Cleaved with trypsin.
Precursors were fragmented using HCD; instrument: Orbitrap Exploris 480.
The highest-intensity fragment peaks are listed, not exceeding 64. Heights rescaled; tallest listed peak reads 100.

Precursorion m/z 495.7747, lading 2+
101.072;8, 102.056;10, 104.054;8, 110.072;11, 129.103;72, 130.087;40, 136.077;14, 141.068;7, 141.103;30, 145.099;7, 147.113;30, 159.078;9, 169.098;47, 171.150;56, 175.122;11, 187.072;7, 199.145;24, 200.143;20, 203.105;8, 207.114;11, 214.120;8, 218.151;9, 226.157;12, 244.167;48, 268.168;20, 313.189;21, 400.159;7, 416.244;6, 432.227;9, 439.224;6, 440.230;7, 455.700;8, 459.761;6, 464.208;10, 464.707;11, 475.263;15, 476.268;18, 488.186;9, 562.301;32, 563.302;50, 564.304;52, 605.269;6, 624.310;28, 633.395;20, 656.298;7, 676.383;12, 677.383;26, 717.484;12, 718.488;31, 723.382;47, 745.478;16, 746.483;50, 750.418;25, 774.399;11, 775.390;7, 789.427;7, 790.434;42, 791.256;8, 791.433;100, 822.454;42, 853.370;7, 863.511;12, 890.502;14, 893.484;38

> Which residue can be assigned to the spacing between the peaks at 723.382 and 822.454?
That is a gap of 99.072, so it matches valine (V) (residue mass 99.068).

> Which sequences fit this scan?
PAVVNAYTR (0.99)

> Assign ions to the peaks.
y1 (175.122), y3 (439.224), y5 (624.310), y6 (723.382), y7 (822.454), y8 (893.484), b2 (169.098), b3 (268.168), a2 (141.103), int VVN (313.189), imm Y (136.077)

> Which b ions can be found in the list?
b2 and b3.

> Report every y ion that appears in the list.
y1, y3, y5, y6, y7 and y8.

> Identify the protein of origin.
Hydrogenase formation protein HypD (C3Y92_09740, A0A4P6I150, Solidesulfovibrio carbinolicus), residues 242 to 250.

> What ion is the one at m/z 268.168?
The ion b3 gives the peak at m/z 268.168; it corresponds to the first 3 residues (PAV), charge 1+.